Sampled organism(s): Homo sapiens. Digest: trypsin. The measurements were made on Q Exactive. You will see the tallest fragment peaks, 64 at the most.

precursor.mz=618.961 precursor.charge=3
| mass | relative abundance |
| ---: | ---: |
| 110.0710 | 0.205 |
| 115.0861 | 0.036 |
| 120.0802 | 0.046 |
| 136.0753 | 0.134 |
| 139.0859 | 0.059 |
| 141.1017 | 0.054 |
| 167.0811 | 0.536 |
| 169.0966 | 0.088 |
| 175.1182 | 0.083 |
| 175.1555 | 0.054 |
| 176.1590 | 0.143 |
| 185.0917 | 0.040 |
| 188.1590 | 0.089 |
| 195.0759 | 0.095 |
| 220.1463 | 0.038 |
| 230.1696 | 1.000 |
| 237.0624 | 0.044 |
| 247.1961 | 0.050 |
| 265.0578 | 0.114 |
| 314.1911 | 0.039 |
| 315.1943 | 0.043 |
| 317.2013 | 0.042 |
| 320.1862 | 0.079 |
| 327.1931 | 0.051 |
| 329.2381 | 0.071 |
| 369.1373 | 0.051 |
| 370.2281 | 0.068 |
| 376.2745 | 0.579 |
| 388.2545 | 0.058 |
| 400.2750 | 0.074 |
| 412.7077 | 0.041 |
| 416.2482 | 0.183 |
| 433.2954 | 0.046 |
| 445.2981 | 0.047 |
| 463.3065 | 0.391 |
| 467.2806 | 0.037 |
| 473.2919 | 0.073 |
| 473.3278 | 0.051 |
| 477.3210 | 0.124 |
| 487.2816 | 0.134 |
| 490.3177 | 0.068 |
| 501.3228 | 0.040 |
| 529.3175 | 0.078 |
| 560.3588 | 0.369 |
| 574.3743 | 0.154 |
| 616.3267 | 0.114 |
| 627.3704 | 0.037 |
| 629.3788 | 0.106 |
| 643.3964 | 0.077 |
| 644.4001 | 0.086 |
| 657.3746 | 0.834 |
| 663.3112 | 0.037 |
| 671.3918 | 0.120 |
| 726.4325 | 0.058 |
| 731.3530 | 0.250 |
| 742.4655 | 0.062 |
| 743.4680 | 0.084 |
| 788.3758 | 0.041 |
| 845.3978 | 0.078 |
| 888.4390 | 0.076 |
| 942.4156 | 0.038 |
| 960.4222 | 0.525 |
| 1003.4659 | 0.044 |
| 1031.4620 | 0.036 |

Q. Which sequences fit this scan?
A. [+229.1629]-WAEDGGDAPS[+79.9663]PSK[+229.1629]
Assignment confidence: 99%

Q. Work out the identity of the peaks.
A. 376.2745 y1, 463.3065 y2, 560.3588 y3, 412.7077 y5++, 416.2482 b1, 487.2816 b2, 616.3267 b3, 731.3530 b4, 788.3758 b5, 845.3978 b6, 960.4222 b7, 1031.4620 b8, 445.2981 y2-H2O, 629.3788 y4-H3PO4, 315.1943 y4-H3PO4++, 726.4325 y5-H3PO4, 942.4156 b7-H2O, 388.2545 a1, 1003.4659 a8, 230.1696 intact tag